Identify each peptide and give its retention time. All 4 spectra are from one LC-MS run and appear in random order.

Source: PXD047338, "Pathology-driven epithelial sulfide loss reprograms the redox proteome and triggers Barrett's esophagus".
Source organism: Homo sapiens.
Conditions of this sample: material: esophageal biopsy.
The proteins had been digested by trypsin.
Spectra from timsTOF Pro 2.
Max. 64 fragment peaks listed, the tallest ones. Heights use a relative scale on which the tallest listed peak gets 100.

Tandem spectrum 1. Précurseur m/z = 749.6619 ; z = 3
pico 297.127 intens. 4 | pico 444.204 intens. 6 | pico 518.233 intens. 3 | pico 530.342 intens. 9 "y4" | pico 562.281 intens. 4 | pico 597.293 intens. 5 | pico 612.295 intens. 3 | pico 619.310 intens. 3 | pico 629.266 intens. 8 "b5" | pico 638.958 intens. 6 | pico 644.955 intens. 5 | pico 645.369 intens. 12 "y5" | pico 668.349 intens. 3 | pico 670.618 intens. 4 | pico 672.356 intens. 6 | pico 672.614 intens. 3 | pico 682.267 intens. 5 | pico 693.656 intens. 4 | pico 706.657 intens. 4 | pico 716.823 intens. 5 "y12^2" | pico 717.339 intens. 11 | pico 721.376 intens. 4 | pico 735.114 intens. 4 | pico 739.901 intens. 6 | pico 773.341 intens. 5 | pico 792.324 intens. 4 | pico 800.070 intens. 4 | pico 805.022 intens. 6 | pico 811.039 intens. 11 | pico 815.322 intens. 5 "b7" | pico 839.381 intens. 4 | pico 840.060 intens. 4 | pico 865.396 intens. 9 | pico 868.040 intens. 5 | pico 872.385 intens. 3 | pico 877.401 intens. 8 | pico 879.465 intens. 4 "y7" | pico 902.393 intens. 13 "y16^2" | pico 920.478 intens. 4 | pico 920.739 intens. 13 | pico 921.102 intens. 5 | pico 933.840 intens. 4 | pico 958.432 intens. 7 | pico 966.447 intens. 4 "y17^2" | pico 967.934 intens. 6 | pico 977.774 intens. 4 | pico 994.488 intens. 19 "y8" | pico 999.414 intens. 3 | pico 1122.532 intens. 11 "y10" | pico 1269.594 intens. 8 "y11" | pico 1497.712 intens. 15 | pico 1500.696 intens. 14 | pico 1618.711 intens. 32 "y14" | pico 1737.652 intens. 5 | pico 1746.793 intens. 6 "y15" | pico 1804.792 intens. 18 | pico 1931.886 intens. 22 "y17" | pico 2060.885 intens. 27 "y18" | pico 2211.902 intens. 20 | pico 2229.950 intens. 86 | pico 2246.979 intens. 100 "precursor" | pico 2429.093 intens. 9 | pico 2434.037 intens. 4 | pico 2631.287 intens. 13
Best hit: WEQGQADYM[Oxidation]GADSFDNIKR (confidence 0.99)
Recorded at 55.3 min

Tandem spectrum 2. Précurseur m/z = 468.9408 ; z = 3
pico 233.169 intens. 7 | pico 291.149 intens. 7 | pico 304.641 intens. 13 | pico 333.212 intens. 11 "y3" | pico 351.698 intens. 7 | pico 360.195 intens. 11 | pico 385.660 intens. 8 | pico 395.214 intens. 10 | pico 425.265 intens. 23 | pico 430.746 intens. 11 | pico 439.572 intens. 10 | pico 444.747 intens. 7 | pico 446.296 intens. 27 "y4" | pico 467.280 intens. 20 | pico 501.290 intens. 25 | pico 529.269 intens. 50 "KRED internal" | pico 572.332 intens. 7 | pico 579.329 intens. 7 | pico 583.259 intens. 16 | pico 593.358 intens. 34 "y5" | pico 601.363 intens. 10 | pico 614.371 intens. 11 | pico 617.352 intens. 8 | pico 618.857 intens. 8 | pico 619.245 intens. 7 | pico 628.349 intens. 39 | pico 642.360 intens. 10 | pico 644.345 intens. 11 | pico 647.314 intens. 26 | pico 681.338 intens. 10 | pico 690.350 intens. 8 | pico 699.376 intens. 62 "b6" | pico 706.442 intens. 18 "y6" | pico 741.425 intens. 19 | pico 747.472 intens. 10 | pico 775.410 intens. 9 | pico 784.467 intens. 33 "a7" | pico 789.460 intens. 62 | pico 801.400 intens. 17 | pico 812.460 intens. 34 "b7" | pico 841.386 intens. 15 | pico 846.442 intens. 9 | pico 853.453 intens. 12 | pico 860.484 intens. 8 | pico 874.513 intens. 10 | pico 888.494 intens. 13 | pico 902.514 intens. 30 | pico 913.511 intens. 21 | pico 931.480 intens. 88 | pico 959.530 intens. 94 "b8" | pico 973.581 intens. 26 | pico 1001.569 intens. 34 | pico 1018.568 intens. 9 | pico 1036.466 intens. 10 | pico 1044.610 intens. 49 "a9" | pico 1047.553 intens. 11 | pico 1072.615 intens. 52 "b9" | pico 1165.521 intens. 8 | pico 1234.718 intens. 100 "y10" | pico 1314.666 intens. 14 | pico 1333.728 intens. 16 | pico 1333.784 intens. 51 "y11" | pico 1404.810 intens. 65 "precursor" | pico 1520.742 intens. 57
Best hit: AVKREDLFIVSK (confidence 0.99)
Recorded at 45.8 min

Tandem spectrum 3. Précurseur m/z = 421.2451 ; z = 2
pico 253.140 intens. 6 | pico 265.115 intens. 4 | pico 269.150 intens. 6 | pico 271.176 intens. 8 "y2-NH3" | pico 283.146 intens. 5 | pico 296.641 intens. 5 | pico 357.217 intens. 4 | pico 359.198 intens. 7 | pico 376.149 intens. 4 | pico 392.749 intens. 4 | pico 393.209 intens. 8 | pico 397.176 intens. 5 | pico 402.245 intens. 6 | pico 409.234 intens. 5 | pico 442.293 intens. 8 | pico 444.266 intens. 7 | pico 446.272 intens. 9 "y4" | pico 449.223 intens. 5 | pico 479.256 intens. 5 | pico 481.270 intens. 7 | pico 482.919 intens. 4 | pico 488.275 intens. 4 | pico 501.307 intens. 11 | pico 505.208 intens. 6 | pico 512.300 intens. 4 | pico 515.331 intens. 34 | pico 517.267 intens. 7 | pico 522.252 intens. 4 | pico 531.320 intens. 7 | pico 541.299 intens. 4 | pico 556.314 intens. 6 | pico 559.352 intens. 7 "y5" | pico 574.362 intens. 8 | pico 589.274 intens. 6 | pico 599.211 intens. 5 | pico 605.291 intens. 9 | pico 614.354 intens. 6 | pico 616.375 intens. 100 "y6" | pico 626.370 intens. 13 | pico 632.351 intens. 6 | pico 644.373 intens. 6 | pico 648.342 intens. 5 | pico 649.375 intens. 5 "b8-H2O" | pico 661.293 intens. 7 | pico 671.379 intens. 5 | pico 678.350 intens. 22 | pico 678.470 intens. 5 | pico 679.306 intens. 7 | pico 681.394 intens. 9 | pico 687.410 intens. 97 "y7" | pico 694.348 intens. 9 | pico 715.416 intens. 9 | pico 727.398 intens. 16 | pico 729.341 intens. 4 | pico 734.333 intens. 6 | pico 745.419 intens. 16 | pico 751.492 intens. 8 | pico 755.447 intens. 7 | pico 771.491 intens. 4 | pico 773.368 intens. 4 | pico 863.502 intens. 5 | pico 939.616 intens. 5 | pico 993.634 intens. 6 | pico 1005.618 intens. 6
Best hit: GPAGLASLR (confidence 0.95)
Recorded at 40.8 min

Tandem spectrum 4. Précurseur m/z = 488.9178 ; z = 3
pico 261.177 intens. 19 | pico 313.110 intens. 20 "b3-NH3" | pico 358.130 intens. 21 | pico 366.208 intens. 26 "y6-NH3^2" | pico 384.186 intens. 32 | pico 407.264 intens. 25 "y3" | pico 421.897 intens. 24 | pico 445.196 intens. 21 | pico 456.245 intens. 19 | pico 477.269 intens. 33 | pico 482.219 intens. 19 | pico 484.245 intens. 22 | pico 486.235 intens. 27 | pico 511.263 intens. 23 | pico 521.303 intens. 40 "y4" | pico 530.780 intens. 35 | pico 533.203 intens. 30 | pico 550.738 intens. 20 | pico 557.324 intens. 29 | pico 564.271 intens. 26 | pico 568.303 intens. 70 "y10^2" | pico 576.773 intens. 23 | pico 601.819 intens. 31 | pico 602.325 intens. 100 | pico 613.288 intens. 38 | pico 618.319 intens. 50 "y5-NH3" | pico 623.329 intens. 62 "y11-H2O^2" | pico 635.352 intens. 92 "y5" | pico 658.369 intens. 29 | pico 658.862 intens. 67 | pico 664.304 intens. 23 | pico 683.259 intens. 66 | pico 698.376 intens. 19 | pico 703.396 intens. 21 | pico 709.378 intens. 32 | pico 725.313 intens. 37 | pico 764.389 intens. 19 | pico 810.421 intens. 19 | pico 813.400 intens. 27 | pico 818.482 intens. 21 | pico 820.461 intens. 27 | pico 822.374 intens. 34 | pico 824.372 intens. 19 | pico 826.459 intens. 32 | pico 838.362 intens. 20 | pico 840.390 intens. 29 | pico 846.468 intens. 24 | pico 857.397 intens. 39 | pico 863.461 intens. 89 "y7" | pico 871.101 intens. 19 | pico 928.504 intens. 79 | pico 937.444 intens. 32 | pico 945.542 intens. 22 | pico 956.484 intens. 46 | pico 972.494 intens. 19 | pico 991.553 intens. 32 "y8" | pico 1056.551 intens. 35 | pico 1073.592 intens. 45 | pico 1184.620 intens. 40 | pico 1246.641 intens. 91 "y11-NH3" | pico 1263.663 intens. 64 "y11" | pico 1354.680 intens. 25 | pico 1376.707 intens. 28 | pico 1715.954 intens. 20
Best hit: SNQGSKDLNNFIK (confidence 0.99)
Recorded at 41.7 min